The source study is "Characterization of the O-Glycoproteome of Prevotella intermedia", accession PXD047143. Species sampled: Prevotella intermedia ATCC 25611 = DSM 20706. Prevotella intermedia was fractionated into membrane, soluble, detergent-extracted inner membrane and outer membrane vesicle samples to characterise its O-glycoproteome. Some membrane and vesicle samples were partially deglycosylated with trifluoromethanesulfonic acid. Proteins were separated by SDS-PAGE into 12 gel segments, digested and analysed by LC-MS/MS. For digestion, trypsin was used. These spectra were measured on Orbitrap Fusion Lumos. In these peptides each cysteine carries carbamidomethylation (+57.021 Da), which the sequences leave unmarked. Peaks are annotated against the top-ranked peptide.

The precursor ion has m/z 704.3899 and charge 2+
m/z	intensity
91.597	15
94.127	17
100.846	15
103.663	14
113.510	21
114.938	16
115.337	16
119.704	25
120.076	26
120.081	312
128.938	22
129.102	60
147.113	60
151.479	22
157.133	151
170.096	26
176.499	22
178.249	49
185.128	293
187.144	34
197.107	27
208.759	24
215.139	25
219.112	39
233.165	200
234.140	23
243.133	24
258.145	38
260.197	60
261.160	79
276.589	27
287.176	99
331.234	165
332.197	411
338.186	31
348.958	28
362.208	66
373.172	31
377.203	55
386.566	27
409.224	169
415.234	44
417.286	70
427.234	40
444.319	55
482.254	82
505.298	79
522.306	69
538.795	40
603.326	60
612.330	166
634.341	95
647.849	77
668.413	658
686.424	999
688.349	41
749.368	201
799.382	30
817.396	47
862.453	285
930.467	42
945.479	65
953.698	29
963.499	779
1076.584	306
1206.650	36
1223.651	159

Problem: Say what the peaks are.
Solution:
mz,ion
120.081,imm F
129.102,y1-18
147.113,y1
157.133,a2
185.128,b2
187.144,int IT-28
215.139,int IT
219.112,int AF
233.165,int FI-28
258.145,y2-18
261.160,int FI
332.197,b3
362.208,int FIT
373.172,int DEK
377.203,y3
482.254,y8^2+
505.298,y4
538.795,y9^2+
603.326,y10-18^2+
612.330,y10^2+
634.341,y5
647.849,y11^2+
749.368,y6
862.453,y7
963.499,y8
1076.584,y9
1223.651,y10

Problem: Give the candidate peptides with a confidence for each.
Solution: LAFITIDEKTEK [confident, 99%]

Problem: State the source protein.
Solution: Phage tail protein (CTM62_02710, A0A2D3L582), residues 86 to 97 (not unique: other genes encoding it, 9).

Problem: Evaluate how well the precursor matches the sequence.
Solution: That is an error of -0.3 ppm, since the calculated m/z is 704.3901.

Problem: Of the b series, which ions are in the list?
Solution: b2 and b3.

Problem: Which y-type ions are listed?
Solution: y1, y3, y4, y5, y6, y7, y8, y9, y10 and y11.